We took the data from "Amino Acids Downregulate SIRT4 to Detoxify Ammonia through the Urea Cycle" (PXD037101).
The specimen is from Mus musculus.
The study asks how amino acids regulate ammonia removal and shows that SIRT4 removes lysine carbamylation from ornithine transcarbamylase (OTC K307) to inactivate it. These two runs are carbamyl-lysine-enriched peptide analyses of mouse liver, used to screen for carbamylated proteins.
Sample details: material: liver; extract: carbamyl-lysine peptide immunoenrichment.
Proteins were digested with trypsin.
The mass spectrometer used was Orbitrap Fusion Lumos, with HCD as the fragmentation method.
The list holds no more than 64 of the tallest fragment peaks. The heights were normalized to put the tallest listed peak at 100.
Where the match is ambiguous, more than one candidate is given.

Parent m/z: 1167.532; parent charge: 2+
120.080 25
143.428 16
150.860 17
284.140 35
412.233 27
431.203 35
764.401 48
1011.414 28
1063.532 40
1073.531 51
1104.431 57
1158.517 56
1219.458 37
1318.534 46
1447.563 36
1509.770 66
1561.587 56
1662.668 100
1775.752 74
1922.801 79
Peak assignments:
mz,ion
120.080,imm(F)
284.140,PW internal
412.233,b3
431.203,PWF internal
1104.431,y8
1158.517,p-H2O²⁺
1219.458,y9
1318.534,y10
1447.563,y11
1561.587,y12
1662.668,y13
1775.752,y14
1922.801,y15
Peptide call: KPWFLTNEVDEC[Carbamidomethyl]ENYFSR
Est. probability: 90%
Modifications: carbamidomethylation on C12 | Chemical formula: C105H148N26O33S | Theoretical neutral mass: 2333.0423 Da | Explained intensity: 71% | Bonds covered: 8 of 17 | Source protein: NAD-capped RNA hydrolase NUDT12 (Nudt12, Q9DCN1) | Location: 106-123 | Precursor neutral mass: 2333.049 Da | Order taken from the database: K1-W3, E11-R18